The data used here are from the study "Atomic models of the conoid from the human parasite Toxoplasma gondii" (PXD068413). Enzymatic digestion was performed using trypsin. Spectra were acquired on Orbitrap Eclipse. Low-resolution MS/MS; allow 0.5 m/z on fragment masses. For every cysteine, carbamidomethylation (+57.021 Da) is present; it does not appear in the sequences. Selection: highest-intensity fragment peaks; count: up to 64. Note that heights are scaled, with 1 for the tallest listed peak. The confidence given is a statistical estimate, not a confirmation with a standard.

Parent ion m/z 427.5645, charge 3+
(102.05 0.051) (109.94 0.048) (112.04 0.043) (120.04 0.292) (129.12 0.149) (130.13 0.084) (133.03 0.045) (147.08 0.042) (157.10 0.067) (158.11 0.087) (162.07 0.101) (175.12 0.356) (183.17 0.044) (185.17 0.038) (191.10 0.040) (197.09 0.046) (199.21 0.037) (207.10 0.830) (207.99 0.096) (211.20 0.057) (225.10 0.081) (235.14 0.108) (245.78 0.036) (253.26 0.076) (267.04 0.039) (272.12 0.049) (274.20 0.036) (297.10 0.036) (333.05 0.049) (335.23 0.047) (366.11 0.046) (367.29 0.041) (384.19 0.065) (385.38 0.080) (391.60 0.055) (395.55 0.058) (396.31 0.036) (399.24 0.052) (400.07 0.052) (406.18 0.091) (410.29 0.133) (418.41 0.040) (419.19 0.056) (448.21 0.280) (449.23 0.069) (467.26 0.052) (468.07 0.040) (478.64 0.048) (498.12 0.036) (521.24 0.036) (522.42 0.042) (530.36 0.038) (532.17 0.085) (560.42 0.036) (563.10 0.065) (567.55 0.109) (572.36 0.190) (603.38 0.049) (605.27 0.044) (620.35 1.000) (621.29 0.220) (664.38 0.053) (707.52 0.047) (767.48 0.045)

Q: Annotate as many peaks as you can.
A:
m/z 175.12: y1 +R
m/z 272.12: y2 +P
m/z 664.38: y6
m/z 532.17: y9^2+ +ELR
m/z 567.55: y10^2+ +A
m/z 406.18: b7^2+
m/z 158.11: y1-NH3
m/z 120.04: a1
m/z 191.10: a2
m/z 448.21: b8-NH3^2+ or b8-H2O^2+

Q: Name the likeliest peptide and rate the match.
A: M(ox)AELRPPTPPR (near certain, 99%)

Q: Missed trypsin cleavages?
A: No.

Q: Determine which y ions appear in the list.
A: y1, y2, y6, y9 and y10.